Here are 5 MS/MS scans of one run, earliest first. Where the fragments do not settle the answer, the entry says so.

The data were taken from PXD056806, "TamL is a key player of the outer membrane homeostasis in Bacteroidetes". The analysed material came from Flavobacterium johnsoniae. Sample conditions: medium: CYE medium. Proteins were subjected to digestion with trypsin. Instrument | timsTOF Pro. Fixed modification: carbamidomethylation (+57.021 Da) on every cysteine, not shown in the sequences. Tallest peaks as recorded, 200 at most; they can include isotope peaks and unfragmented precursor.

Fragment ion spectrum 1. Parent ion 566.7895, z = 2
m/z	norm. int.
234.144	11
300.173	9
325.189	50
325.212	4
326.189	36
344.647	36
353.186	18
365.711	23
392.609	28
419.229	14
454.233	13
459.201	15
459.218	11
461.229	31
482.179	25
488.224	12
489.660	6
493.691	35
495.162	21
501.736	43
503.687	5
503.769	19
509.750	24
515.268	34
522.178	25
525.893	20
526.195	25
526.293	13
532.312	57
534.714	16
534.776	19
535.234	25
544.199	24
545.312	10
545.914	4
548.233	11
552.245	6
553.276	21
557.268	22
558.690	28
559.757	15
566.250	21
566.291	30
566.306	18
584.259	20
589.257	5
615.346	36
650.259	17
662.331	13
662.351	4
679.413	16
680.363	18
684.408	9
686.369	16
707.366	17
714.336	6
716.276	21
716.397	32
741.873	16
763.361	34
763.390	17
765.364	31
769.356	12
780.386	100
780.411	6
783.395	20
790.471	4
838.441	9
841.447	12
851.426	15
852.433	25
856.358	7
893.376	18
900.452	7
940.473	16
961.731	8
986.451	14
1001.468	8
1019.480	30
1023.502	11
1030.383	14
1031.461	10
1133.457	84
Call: IN(-nh3)AATM(ox)IGQSK (moderate)
Peak labels: 780.386 y7, 532.312 y5, 325.189 a4, 501.736 y10-NH3^2, 615.346 y6-CH4SO, 763.361 y7-NH3, 716.397 y7-CH4SO, 1019.480 y10, 353.186 b4, 707.366 b8-CH4SO, 851.426 y8, 419.229 y4, 986.451 b10, 454.233 b5, 234.144 y2, 1001.468 y10-H2O, 714.336 b7

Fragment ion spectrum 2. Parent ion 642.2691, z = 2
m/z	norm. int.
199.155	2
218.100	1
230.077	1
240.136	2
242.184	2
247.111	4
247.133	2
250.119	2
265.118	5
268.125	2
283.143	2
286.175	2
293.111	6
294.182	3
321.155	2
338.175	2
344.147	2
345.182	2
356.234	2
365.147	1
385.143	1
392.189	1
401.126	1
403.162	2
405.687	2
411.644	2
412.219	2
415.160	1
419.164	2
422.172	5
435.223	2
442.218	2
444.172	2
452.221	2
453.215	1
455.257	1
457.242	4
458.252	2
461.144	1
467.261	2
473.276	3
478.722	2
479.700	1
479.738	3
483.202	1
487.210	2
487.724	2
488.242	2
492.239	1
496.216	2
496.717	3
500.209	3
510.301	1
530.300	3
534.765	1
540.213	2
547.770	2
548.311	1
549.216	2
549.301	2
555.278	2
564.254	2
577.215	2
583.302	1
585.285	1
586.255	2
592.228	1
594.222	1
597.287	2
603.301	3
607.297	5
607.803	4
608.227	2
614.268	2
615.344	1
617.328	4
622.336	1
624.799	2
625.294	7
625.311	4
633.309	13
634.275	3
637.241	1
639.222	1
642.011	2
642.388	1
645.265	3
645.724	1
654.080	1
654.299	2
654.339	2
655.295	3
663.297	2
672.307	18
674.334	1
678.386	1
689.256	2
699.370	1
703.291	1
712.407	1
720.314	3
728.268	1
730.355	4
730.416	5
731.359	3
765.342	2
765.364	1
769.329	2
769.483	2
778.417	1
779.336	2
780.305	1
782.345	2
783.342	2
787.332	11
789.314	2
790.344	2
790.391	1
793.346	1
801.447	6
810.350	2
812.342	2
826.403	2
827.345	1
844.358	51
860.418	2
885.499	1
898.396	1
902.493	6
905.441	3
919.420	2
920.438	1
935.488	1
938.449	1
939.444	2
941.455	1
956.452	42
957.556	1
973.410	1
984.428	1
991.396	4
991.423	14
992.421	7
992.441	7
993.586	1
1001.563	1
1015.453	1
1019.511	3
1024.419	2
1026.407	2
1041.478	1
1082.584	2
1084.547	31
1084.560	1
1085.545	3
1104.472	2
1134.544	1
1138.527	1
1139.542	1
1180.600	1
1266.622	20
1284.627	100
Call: EYFGN(deam)GYNYR (very high)
Cleavages seen: 5 of 9
Protein's organism: Flavobacterium johnsoniae
Residues the ladder does not order: E1-Y2, G6-Y7, N8-R10
Peak labels: 844.358 y7, 672.307 y5, 991.423 y8, 787.332 y6, 992.421 y8+i, 293.111 b2, 265.118 a2, 422.172 b3-H2O, 321.155 y2-NH3, 496.216 y8^2, 452.221 y3, 230.077 internal GN(deam)G, 594.222 b5-H2O

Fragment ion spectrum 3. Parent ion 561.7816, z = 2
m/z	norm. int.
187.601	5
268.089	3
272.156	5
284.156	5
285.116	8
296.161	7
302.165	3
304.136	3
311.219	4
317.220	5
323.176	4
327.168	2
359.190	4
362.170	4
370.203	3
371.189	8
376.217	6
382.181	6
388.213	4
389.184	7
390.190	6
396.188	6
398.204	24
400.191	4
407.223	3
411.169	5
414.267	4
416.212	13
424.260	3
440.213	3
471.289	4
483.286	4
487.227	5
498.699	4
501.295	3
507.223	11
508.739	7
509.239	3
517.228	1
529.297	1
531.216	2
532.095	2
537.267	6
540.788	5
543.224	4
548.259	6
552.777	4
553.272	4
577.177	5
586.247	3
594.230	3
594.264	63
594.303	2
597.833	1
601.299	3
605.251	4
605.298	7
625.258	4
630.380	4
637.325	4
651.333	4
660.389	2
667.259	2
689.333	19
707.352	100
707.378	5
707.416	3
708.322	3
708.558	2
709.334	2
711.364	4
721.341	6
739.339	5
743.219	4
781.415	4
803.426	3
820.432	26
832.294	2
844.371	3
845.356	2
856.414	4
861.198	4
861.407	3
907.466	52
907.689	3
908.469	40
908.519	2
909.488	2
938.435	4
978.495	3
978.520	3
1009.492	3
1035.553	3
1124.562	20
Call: SGASIVGGMSQ(deam)K (very low)
Peak labels: 707.352 y7, 907.466 y9, 908.469 y9+i, 820.432 y8, 398.204 b5-H2O, 689.333 y7-H2O, 416.212 b5, 285.116 b4-H2O, 553.272 parent-NH3^2, 552.777 parent-H2O^2, 978.495 y10

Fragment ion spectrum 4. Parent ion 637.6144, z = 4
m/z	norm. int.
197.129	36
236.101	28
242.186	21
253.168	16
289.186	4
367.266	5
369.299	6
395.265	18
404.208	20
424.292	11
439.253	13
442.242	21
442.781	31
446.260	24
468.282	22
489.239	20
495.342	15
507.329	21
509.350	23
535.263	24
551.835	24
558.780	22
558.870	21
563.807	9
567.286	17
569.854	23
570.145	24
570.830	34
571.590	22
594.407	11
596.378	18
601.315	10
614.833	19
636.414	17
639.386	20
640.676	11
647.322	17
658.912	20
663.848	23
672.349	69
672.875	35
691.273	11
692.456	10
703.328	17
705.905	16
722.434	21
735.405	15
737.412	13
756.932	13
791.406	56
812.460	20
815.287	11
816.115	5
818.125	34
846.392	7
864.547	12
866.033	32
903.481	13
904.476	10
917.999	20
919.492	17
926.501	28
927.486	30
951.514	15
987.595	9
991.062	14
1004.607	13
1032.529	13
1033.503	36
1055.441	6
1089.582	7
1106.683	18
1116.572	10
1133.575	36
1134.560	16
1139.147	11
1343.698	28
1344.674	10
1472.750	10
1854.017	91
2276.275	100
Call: VTAPVVKPAVIEPITEIKEEN(deam)AAK (high)
Cleavages seen: 10 of 23
Protein's organism: Flavobacterium johnsoniae
Residues the ladder does not order: V1-A3, P4-V5, K7-I11, P13-I14, I17-E20, A22-K24
Peak labels: 2276.275 y21, 672.349 y12^2, 1133.575 y10, 1343.698 y12, 663.848 y12-NH3^2, 468.282 b5, 558.780 y10-NH3^2, 917.999 y17-H2O^2, 404.208 y4, 614.833 y11-H2O^2, 567.286 y10^2, 991.062 y18^2, 1032.529 y9, 439.253 internal VIEP, 903.481 y8, 424.292 internal PVVK, 1472.750 y13, 289.186 y3

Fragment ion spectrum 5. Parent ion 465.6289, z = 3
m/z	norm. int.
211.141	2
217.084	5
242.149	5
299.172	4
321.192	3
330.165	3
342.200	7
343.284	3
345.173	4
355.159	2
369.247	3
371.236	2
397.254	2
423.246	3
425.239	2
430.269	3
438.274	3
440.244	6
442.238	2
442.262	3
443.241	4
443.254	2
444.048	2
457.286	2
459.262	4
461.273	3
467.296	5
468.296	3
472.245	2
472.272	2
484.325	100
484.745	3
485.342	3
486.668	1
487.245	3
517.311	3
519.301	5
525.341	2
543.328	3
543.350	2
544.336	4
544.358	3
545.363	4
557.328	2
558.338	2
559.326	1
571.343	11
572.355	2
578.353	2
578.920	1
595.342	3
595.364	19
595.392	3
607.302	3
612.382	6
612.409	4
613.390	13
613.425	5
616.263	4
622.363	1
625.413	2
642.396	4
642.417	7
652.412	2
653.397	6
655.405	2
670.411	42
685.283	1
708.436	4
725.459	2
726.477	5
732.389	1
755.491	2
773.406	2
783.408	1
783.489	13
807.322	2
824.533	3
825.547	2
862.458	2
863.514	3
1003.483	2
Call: KTDLIVIQPLVR (high)
Cleavages seen: 5 of 11
Protein's organism: Flavobacterium johnsoniae
Termini: one end was not made by the enzyme
Residues the ladder does not order: K1-D3, P9-R12
Peak labels: 484.325 y4, 670.411 b6, 595.364 y5-NH3, 783.489 b7, 571.343 b5, 342.200 internal DLI, 642.417 a6, 612.382 y5, 653.397 b6-NH3, 440.244 b4-H2O, 467.296 y4-NH3, 242.149 internal IQ, 345.173 b3, 708.436 y6-NH3, 330.165 internal TDL, 468.296 y4-NH3+i, 824.533 y7, 725.459 y6, 543.350 a5, 652.412 b6-H2O